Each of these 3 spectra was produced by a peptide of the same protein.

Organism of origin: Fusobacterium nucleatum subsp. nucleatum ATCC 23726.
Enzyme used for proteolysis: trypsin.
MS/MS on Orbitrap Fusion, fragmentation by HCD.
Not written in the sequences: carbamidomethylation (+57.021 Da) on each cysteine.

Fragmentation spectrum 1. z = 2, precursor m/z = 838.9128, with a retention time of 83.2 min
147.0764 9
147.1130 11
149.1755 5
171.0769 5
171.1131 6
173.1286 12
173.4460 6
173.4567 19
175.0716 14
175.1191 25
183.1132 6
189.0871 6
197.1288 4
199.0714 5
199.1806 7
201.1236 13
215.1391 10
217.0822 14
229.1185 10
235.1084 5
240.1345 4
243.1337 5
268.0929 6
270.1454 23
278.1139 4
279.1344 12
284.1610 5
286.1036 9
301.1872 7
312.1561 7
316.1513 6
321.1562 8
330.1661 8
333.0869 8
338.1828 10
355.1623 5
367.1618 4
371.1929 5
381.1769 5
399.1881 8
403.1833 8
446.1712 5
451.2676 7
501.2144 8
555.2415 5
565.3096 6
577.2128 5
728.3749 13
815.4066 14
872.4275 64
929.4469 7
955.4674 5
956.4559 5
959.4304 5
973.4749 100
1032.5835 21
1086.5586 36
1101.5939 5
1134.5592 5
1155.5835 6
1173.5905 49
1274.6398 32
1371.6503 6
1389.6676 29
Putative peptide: SSLDTSLTGSYNLYR
Estimated probability: 99%
Ion assignments:
147.0764 9 a2
147.1130 11 ?
149.1755 5 ?
171.0769 5 int. TS-H2O
171.1131 6 ?
173.1286 12 int. SL-CO
173.4460 6 ?
173.4567 19 ?
175.0716 14 b2
175.1191 25 y1
183.1132 6 int. SL-H2O
189.0871 6 int. TS
197.1288 4 int. LT-H2O
199.0714 5 int. DT-H2O
199.1806 7 ?
201.1236 13 int. SL
215.1391 10 int. LT
217.0822 14 int. DT
229.1185 10 int. LD
235.1084 5 ?
240.1345 4 ?
243.1337 5 ?
268.0929 6 ?
270.1454 23 b3-H2O
278.1139 4 int. YN
279.1344 12 ?
284.1610 5 ?
286.1036 9 ?
301.1872 7 ?
312.1561 7 int. LDT-H2O
316.1513 6 int. SLD
321.1562 8 y2-NH3
330.1661 8 int. LDT
333.0869 8 ?
338.1828 10 y2
355.1623 5 ?
367.1618 4 ?
371.1929 5 ?
381.1769 5 ?
399.1881 8 ?
403.1833 8 b4
446.1712 5 ?
451.2676 7 y3
501.2144 8 ?
555.2415 5 ?
565.3096 6 y4
577.2128 5 ?
728.3749 13 y5
815.4066 14 y6
872.4275 64 y7
929.4469 7 ?
955.4674 5 y8-H2O
956.4559 5 y8-NH3
959.4304 5 ?
973.4749 100 y8
1032.5835 21 ?
1086.5586 36 y9
1101.5939 5 ?
1134.5592 5 ?
1155.5835 6 y10-H2O
1173.5905 49 y10
1274.6398 32 y11
1371.6503 6 y12-H2O
1389.6676 29 y12

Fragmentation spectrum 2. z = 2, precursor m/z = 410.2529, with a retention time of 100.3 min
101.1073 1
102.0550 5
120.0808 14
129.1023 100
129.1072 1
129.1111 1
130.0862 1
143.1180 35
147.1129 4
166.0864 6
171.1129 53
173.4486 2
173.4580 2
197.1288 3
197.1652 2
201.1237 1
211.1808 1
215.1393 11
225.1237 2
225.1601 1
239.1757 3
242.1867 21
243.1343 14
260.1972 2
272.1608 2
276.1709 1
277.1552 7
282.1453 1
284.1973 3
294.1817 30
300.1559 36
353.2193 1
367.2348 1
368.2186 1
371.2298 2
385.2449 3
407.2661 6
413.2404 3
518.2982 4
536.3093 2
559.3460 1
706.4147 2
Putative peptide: LGLELKF
Estimated probability: 99%
Ion assignments:
101.1073 1 immonium K
102.0550 5 immonium E
120.0808 14 immonium F
129.1023 100 ?
129.1072 1 ?
129.1111 1 ?
130.0862 1 ?
143.1180 35 a2
147.1129 4 ?
166.0864 6 y1
171.1129 53 b2
173.4486 2 ?
173.4580 2 ?
197.1288 3 ?
197.1652 2 ?
201.1237 1 ?
211.1808 1 ?
215.1393 11 int. LE-CO
225.1237 2 int. LE-H2O
225.1601 1 ?
239.1757 3 ?
242.1867 21 int. LK
243.1343 14 int. LE
260.1972 2 ?
272.1608 2 ?
276.1709 1 y2-H2O
277.1552 7 y2-NH3
282.1453 1 int. GLE-H2O
284.1973 3 b3
294.1817 30 y2
300.1559 36 int. GLE
353.2193 1 int. ELK-H2O
367.2348 1 ?
368.2186 1 ?
371.2298 2 int. ELK
385.2449 3 a4
407.2661 6 y3
413.2404 3 b4
518.2982 4 y4-H2O
536.3093 2 y4
559.3460 1 ?
706.4147 2 y6

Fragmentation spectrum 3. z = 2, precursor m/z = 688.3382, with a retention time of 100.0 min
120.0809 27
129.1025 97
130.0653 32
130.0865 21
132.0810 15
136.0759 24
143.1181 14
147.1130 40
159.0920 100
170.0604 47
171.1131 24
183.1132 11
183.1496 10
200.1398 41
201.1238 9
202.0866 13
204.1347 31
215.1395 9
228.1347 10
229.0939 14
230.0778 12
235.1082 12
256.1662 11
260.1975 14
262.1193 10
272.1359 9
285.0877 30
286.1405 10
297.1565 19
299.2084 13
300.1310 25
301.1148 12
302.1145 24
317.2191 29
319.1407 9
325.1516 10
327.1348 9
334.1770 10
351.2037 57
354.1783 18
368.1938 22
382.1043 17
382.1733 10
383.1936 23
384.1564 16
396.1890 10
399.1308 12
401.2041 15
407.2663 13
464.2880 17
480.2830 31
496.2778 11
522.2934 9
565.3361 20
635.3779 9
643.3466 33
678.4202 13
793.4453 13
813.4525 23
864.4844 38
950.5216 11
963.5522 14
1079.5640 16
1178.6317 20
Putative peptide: WDNFGIYYGIK
Estimated probability: 99%
Ion assignments:
120.0809 27 immonium F
129.1025 97 y1-H2O
130.0653 32 ?
130.0865 21 y1-NH3
132.0810 15 ?
136.0759 24 immonium Y
143.1181 14 ?
147.1130 40 y1
159.0920 100 immonium W
170.0604 47 ?
171.1131 24 ?
183.1132 11 ?
183.1496 10 ?
200.1398 41 ?
201.1238 9 ?
202.0866 13 ?
204.1347 31 ?
215.1395 9 ?
228.1347 10 ?
229.0939 14 ?
230.0778 12 ?
235.1082 12 ?
256.1662 11 ?
260.1975 14 y2
262.1193 10 ?
272.1359 9 ?
285.0877 30 ?
286.1405 10 ?
297.1565 19 ?
299.2084 13 y3-H2O
300.1310 25 ?
301.1148 12 ?
302.1145 24 b2
317.2191 29 y3
319.1407 9 int. NFG
325.1516 10 ?
327.1348 9 ?
334.1770 10 int. GIY
351.2037 57 ?
354.1783 18 ?
368.1938 22 ?
382.1043 17 ?
382.1733 10 ?
383.1936 23 ?
384.1564 16 int. YYG
396.1890 10 ?
399.1308 12 b3-NH3
401.2041 15 ?
407.2663 13 ?
464.2880 17 ?
480.2830 31 y4
496.2778 11 ?
522.2934 9 ?
565.3361 20 ?
635.3779 9 ?
643.3466 33 y5
678.4202 13 ?
793.4453 13 ?
813.4525 23 y7
864.4844 38 ?
950.5216 11 ?
963.5522 14 ?
1079.5640 16 ?
1178.6317 20 ?

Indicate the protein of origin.
Outer membrane protein beta-barrel domain-containing protein (HMPREF0397_1133, D5RD48).

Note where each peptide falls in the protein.
WDNFGIYYGIK (80-90), SSLDTSLTGSYNLYR (208-222), LGLELKF (262-268).

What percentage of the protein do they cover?
Coverage = 33/268 residues = 12%.